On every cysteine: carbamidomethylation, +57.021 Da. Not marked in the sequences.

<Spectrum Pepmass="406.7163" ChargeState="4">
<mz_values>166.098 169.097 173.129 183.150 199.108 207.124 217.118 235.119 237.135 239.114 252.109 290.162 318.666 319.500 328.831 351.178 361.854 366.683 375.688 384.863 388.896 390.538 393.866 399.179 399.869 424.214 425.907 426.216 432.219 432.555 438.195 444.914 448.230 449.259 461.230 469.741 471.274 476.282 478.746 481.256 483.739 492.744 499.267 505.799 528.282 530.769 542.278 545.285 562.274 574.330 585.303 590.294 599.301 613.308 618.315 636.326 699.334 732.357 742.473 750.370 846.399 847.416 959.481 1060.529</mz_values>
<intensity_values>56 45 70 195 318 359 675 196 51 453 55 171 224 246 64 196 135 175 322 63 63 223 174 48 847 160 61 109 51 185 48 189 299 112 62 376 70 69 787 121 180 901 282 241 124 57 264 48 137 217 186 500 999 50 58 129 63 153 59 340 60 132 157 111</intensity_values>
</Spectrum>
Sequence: HTLFHNPHVNPLPT
Assignment confidence: confident
Modified residues: none
Chemical formula: C75H110N22O19
Calculated monoisotopic mass: 1622.8318 Da
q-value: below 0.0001
Neutral mass: 1622.836 Da
Order not shown by the fragments: H1-T2, L3-F4, P13-T14
Identified fragments:
y_2+ 217.118
b_2+ 239.114
b_4+ 499.267
b_5+ 636.326
b_5++ 318.666
b_6+ 750.370
b_6++ 375.688
b_7+ 847.416
b_7++ 424.214
b_8++ 492.744
b_8+++ 328.831
b_9++ 542.278
b_9+++ 361.854
b_10++ 599.301
b_10+++ 399.869
b_11+++ 432.219
y_2-H2O+ 199.108
b_4-H2O+ 481.256
b_5-H2O+ 618.315
b_6-H2O+ 732.357
b_6-H2O++ 366.683
b_8-H2O++ 483.739
b_10-H2O++ 590.294
a_4+ 471.274
internal-PH-CO 207.124
internal-PH 235.119
internal-HV 237.135
internal-HN 252.109
internal-HVN 351.178
internal-FHN 399.179
internal-NPHV 448.230
internal-PHVNP 545.285

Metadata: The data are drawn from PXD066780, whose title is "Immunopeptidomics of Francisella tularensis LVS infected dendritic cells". The study identifies MHC class II peptides from Francisella tularensis presented by mouse bone marrow-derived dendritic cells infected with the LVS strain or its dsbA deletion mutant, with lipopolysaccharide-stimulated uninfected cells as controls. It also compares the proteomes of in vitro cultured LVS and LVS dsbA mutant bacteria by label-free quantitation. There was no protease digestion in this experiment. The measurements were made on Q Exactive.